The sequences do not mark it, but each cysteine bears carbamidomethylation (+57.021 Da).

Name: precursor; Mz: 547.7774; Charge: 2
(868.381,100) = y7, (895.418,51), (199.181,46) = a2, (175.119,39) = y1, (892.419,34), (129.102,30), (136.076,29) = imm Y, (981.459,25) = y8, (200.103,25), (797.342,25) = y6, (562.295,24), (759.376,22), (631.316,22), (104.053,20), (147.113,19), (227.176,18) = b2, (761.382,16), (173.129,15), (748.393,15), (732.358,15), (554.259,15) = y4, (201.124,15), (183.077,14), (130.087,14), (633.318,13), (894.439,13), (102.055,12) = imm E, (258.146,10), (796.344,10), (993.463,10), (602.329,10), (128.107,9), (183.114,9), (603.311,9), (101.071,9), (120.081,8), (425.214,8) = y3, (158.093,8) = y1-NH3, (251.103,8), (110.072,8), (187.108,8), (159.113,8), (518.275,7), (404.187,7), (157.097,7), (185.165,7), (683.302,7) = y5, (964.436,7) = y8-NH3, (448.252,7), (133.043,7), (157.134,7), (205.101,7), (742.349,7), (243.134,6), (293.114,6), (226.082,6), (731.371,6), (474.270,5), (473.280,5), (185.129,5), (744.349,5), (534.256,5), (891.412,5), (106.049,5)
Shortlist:
- ILANEESYR, probability 99%
Molecular formula: C47H75N13O17
Share of listed intensity explained: 35%
Species: Trypanosoma brucei
Precursor neutral mass: 1093.540 Da

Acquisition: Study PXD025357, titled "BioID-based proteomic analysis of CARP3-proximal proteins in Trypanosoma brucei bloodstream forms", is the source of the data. Source species: Trypanosoma brucei. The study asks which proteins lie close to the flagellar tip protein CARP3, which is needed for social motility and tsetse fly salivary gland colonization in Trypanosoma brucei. Conditions of this sample: material: cells; time: bloodstream form. The enzyme used for digestion was trypsin. Data were collected on Q Exactive. Peaks come from MaxQuant's processed lists, in which most multiply charged fragments are given as 1+.